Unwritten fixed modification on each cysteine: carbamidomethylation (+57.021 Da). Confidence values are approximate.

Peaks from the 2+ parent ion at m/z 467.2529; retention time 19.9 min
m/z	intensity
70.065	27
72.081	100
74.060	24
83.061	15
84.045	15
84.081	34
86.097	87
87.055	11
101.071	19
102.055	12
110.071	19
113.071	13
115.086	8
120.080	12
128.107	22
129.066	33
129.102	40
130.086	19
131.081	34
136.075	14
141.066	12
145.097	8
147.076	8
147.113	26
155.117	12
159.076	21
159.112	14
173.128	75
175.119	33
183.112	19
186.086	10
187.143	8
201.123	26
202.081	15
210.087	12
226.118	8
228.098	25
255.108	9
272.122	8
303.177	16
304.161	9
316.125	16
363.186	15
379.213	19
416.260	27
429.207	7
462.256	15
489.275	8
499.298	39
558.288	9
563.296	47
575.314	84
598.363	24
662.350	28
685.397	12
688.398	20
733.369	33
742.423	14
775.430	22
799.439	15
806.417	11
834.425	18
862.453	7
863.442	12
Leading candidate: ASSINSNLK (prob. 0.99)
Formula: C38H68N12O15
Monoisotopic mass: 932.4927 Da
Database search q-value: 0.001
Precursor neutral mass: 932.491 Da
Labelled peaks:
70.065	27	?
72.081	100	?
74.060	24	?
83.061	15	?
84.045	15	?
84.081	34	imm. K-NH3
86.097	87	imm. L/I
87.055	11	imm. N
101.071	19	?
102.055	12	?
110.071	19	?
113.071	13	?
115.086	8	?
120.080	12	?
128.107	22	?
129.066	33	?
129.102	40	y1-H2O
130.086	19	y1-NH3
131.081	34	a2
136.075	14	?
141.066	12	b2-H2O
145.097	8	?
147.076	8	?
147.113	26	y1
155.117	12	?
159.076	21	b2
159.112	14	?
173.128	75	?
175.119	33	?
183.112	19	?
186.086	10	?
187.143	8	?
201.123	26	?
202.081	15	?
210.087	12	?
226.118	8	?
228.098	25	b3-H2O
255.108	9	?
272.122	8	?
303.177	16	?
304.161	9	?
316.125	16	int NSN
363.186	15	?
379.213	19	y7-H2O 2+
416.260	27	?
429.207	7	int INSN
462.256	15	?
489.275	8	?
499.298	39	?
558.288	9	y5-NH3
563.296	47	?
575.314	84	y5
598.363	24	?
662.350	28	?
685.397	12	?
688.398	20	y6
733.369	33	?
742.423	14	?
775.430	22	y7
799.439	15	?
806.417	11	?
834.425	18	?
862.453	7	y8
863.442	12	?
Likely interfering peptide: AGGSVM[Oxidation]IQR (2+, m/z 467.74): b2 129.066, y1 175.119, b3 186.086, y2 303.177, y3 416.260, y4 563.296, y7 806.417, y8 863.442

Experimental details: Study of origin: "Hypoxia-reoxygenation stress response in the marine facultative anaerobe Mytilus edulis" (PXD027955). The biological material was derived from Mytilus edulis. Sample conditions: material: digestive gland mitochondria; extract: phosphoprotein enrichment; treatment: normoxic control. Proteolytic enzyme: trypsin. Instrument = Q Exactive.